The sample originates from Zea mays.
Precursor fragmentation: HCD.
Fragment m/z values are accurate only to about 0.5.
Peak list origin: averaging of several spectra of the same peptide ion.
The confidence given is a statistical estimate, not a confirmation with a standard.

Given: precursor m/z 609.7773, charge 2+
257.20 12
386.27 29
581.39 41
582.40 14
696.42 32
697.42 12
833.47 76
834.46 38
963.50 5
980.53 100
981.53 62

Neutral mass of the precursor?
First m/z − 1.00728, then × 2: 1217.540 Da.

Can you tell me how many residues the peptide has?
9 residues.

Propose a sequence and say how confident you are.
THFHDC[+57.0215]FVR (prob. 99%)

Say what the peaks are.
257.20 is y2-NH3+ | 386.27 is b3+ | 581.39 is y4+ | 582.40 is y4+ 13C | 696.42 is y5+ | 697.42 is y5+ 13C | 833.47 is y6+ | 834.46 is y6+ 13C | 963.50 is y7-NH3+ | 980.53 is y7+ | 981.53 is y7+ 13C

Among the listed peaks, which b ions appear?
b3.